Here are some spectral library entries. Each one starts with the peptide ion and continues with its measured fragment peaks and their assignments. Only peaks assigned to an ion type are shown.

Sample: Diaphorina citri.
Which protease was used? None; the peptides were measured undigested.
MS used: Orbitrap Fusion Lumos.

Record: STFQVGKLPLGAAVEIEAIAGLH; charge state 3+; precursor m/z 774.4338
• 101.071 — 12 [imm(Q)],
• 110.071 — 29 [imm(H)],
• 120.081 — 57 [imm(F)],
• 143.117 — 12 [internal LG-CO],
• 156.077 — 95 [y1],
• 171.113 — 14 [internal LG],
• 183.149 — 15 [internal LP-CO],
• 186.123 — 23 [internal GK],
• 189.087 — 13 [b2],
• 201.123 — 12 [internal VE-CO],
• 211.144 — 14 [internal LP],
• 215.138 — 15 [internal EI-CO],
• 229.118 — 22 [internal VE],
• 243.132 — 14 [internal EI],
• 268.164 — 14 [internal PLG],
• 269.160 — 19 [y2],
• 276.133 — 44 [internal FQ],
• 285.190 — 14 [internal VGK],
• 318.144 — 32 [b3-H2O],
• 326.182 — 67 [y3],
• 339.202 — 14 [internal PLGA],
• 397.219 — 77 [y4],
• 398.277 — 13 [internal VGKL],
• 410.240 — 17 [internal PLGAA],
• 443.214 — 12 [internal EIEA],
• 464.214 — 33 [b4],
• 509.305 — 14 [internal PLGAAV],
• 510.302 — 50 [y5],
• 563.279 — 34 [b5],
• 581.340 — 69 [y6],
• 600.344 — 36 [b12^2],
• 635.860 — 43 [b13^2],
• 692.373 — 15 [y7-H2O],
• 710.382 — 84 [y7],
• 748.397 — 14 [b7],
• 823.467 — 89 [y8],
• 861.482 — 58 [b8],
• 880.005 — 13 [y18^2],
• 880.509 — 21 [y18^2+i],
• 934.498 — 21 [y9-H2O],
• 952.509 — 100 [y9],
• 1051.578 — 43 [y10],
• 1071.619 — 17 [b10],
• 1122.610 — 18 [y11],
• 1199.681 — 20 [b12],
• 1250.672 — 14 [y13],
• 1270.714 — 31 [b13],
• 1460.804 — 14 [y15]
Match probability: 99%

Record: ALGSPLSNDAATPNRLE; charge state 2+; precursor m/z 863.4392
• 145.060 — 7 [internal GS],
• 157.133 — 59 [a2],
• 183.149 — 44 [internal PL-CO],
• 185.128 — 53 [b2],
• 201.124 — 10 [internal LS],
• 211.144 — 25 [internal PL],
• 242.151 — 24 [b3],
• 298.175 — 19 [internal SPL],
• 301.187 — 5 [a4],
• 311.174 — 10 [b4-H2O],
• 329.181 — 17 [b4],
• 368.204 — 5 [internal PNR],
• 527.245 — 18 [internal PLSND],
• 611.315 — 16 [y5-NH3],
• 628.340 — 100 [y5],
• 690.356 — 8 [y13-H2O^2],
• 690.851 — 12 [y13-NH3^2],
• 699.357 — 19 [y13^2],
• 699.855 — 23 [y13^2+i],
• 729.387 — 44 [y6],
• 800.434 — 39 [y7],
• 871.472 — 48 [y8],
• 986.489 — 23 [y9],
• 1100.530 — 30 [y10],
• 1170.551 — 4 [y11-NH3],
• 1187.562 — 65 [y11],
• 1300.643 — 17 [y12],
• 1397.704 — 52 [y13]
Match probability: 99%